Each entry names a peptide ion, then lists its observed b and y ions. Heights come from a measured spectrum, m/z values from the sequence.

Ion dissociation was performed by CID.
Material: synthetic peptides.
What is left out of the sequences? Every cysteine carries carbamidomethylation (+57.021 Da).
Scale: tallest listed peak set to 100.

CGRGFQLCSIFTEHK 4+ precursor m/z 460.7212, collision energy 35
138.410 1 y3(3+)
142.589 1 y2(2+)
147.113 2 y1
172.092 1 y4(3+)
207.111 1 y3(2+)
216.095 1 b4(2+)
218.059 1 b2
221.115 1 y5(3+)
257.635 5 y4(2+)
258.810 1 y6(3+)
284.172 6 y2
289.629 5 b5(2+)
331.169 44 y5(2+)
341.164 6 y8(3+)
353.658 17 b6(2+)
374.160 2 b3
378.859 37 y9(3+)
387.711 15 y6(2+)
410.200 16 b7(2+)
413.214 5 y3
421.545 4 y10(3+)
431.182 11 b4
431.227 11 y7(2+)
470.568 6 y11(3+)
489.575 3 y12(3+)
490.215 11 b8(2+)
511.242 43 y8(2+)
514.262 38 y4
533.732 55 b9(2+)
541.608 1 y13(3+)
560.616 9 y14(3+)
565.257 7 b14(3+)
567.784 38 y9(2+)
578.250 8 b5
590.273 15 b10(2+)
631.814 7 y10(2+)
661.330 100 y5
663.808 11 b11(2+)
705.348 1 y11(2+)
706.309 7 b6
733.858 1 y12(2+)
774.414 4 y6
778.853 1 b13(2+)
819.393 4 b7
847.382 1 b14(2+)
861.446 5 y7
979.424 1 b8
1021.477 1 y8
1066.456 1 b9
1179.540 1 b10

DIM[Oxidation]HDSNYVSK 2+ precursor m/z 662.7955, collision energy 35
229.118 3 b2
234.145 24 y2
305.663 1 y5(2+)
333.213 10 y3
358.139 3 b6(2+)
376.154 11 b3
415.161 2 b7(2+)
475.222 19 y8(2+)
496.277 16 y4
496.693 16 b8(2+)
513.213 14 b4
546.227 4 b9(2+)
548.740 100 y9(2+)
589.743 5 b10(2+)
605.282 44 y10(2+)
610.320 30 y5
628.240 26 b5
697.352 27 y6
715.272 4 b6
812.378 42 y7
829.315 10 b7
949.437 67 y8
992.378 22 b8
1091.446 55 b9
1096.473 8 y9
1178.478 15 b10

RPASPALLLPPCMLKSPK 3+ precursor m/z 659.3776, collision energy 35
230.150 1 y4(2+)
244.166 3 y2
254.161 1 b2
255.145 1 b5(2+)
325.198 1 b3
331.198 4 y3
347.206 4 b7(2+)
352.212 1 y6(2+)
403.748 22 b8(2+)
412.230 3 b4
432.228 2 y7(2+)
459.293 4 y4
460.290 13 b9(2+)
480.754 4 y8(2+)
508.816 3 b10(2+)
509.283 2 b5
529.280 100 y9(2+)
557.343 1 b11(2+)
572.377 5 y5
580.320 7 b6
585.822 8 y10(2+)
637.358 8 b12(2+)
642.364 15 y11(2+)
693.404 20 b7
698.906 1 y12(2+)
703.417 3 y6
734.425 1 y13(2+)
759.420 4 b14(2+)
806.488 32 b8
823.468 4 b15(2+)
826.467 1 y15(2+)
863.448 3 y7
866.984 10 b16(2+)
910.512 4 y17(2+)
915.510 4 b17(2+)
919.572 44 b9
960.501 11 y8
1016.625 1 b10
1057.553 52 y9
1113.678 1 b11
1170.637 4 y10
1283.721 1 y11
1404.749 1 b13
1517.833 1 b14

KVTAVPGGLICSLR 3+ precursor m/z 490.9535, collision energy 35
144.605 1 y2(2+)
165.113 1 b3(2+)
175.119 3 y1
188.121 1 y3(2+)
228.171 1 b2
250.166 1 b5(2+)
268.136 10 y4(2+)
288.203 5 y2
298.692 1 b6(2+)
324.679 44 y5(2+)
327.203 1 b7(2+)
329.218 1 b3
355.713 3 b8(2+)
375.235 17 y3
381.221 5 y6(2+)
400.255 5 b4
409.731 5 y7(2+)
412.255 45 b9(2+)
438.242 18 y8(2+)
468.797 48 b10(2+)
486.768 1 y9(2+)
499.324 36 b5
535.266 100 y4
536.303 27 y10(2+)
548.813 13 b11(2+)
571.821 1 y11(2+)
592.329 5 b12(2+)
596.377 1 b6
622.345 2 y12(2+)
648.350 44 y5
653.398 3 b7
671.879 1 y13(2+)
710.420 12 b8
761.434 2 y6
818.455 3 y7
823.504 39 b9
875.477 5 y8
936.588 5 b10
972.530 1 y9
1183.650 1 b12

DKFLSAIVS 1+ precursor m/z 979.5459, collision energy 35
318.202 1 y3
389.239 1 y4
391.198 2 b3
476.271 1 y5
504.282 8 b4
589.356 1 y6
591.314 4 b5
662.351 17 b6
736.424 1 y7
775.435 65 b7
864.519 4 y8
874.503 100 b8

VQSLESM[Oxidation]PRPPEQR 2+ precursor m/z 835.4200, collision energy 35
303.178 84 y2
315.166 3 b3
428.250 2 b4
432.220 2 y3
440.243 8 y7(2+)
513.761 3 y8(2+)
522.761 1 b9(2+)
529.273 6 y4
557.277 70 y9(2+)
557.293 70 b5
571.287 1 b10(2+)
619.814 3 b11(2+)
621.798 2 y10(2+)
626.326 97 y5
644.325 4 b6
678.340 8 y11(2+)
684.335 4 b12(2+)
721.856 11 y12(2+)
748.364 3 b13(2+)
782.427 20 y6
785.886 23 y13(2+)
791.360 43 b7
879.480 17 y7
1026.515 8 y8
1044.514 45 b9
1113.547 5 y9
1141.567 1 b10
1238.620 1 b11
1242.590 1 y10
1367.662 100 b12
1495.721 28 b13

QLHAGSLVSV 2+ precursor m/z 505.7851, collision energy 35
205.118 56 y2
242.150 1 b2
254.137 1 b5(2+)
304.187 6 y3
354.195 2 b7(2+)
379.209 2 b3
385.214 1 y8(2+)
403.730 14 b8(2+)
417.271 2 y4
447.246 71 b9(2+)
450.246 1 b4
504.303 1 y5
507.267 1 b5
561.324 1 y6
594.299 3 b6
632.361 2 y7
707.383 15 b7
769.420 2 y8
806.452 100 b8
882.504 1 y9
893.484 7 b9

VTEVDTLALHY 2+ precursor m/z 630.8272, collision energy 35
182.081 3 y1
201.123 16 b2
319.140 14 y2
330.166 18 b3
359.200 1 y6(2+)
429.234 20 b4
432.224 21 y3
466.248 2 y8(2+)
503.261 68 y4
530.769 28 y9(2+)
540.290 100 b10(2+)
544.261 16 b5
581.293 22 y10(2+)
616.345 28 y5

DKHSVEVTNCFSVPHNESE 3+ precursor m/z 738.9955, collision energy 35
235.092 4 y2
244.129 2 b2
284.148 1 b5(2+)
308.122 1 y5(2+)
348.669 1 b6(2+)
356.648 2 y6(2+)
364.135 1 y3
381.188 1 b3
398.203 3 b7(2+)
406.183 2 y7(2+)
448.727 4 b8(2+)
449.699 2 y8(2+)
468.220 2 b4
478.178 9 y4
505.749 7 b9(2+)
523.233 4 y9(2+)
567.289 8 b5
585.764 12 b10(2+)
603.248 8 y10(2+)
615.237 8 y5
659.298 39 b11(2+)
660.270 7 y11(2+)
696.331 17 b6
702.814 34 b12(2+)
710.794 11 y12(2+)
712.290 100 y6
752.348 41 b13(2+)
760.328 5 y13(2+)
795.400 14 b7
800.875 2 b14(2+)
811.358 21 y7
824.849 3 y14(2+)
869.404 10 b15(2+)
874.383 3 y15(2+)
896.447 9 b8
898.390 44 y8
926.426 8 b16(2+)
986.429 10 y17(2+)
990.947 28 b17(2+)
1010.490 7 b9
1034.463 19 b18(2+)
1045.458 22 y9
1050.476 1 y18(2+)
1170.521 2 b10
1205.489 5 y10
1317.589 1 b11
1319.532 2 y11
1404.621 1 b12
1420.580 1 y12
1503.690 1 b13
1519.648 1 y13
1600.742 1 b14

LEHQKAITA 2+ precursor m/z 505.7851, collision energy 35
191.103 17 y2
243.134 4 b2
304.187 2 y3
316.192 1 y6(2+)
318.677 1 b5(2+)
354.195 2 b6(2+)
380.193 11 b3
384.722 100 y7(2+)
410.737 15 b7(2+)
449.243 5 y8(2+)
461.261 55 b8(2+)
508.251 1 b4
631.377 10 y6
636.346 4 b5
707.383 5 b6
768.436 11 y7
820.468 34 b7
897.479 1 y8
921.515 1 b8

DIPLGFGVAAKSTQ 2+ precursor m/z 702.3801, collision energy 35
229.118 1 b2
248.124 1 y2
326.171 1 b3
335.156 1 y3
352.701 1 y7(2+)
381.211 1 y8(2+)
439.255 1 b4
463.251 5 y4
483.256 1 y10(2+)
496.277 1 b5
534.288 6 y5
535.306 1 b11(2+)
539.798 1 y11(2+)
588.325 100 y12(2+)
605.325 9 y6
629.346 1 b13(2+)
643.345 5 b6
704.394 1 y7
761.415 9 y8
799.435 5 b8
870.472 4 b9
908.484 3 y9
941.509 5 b10
965.505 6 y10
1069.604 2 b11
1078.589 1 y11
1156.636 2 b12
1175.642 3 y12
1257.684 6 b13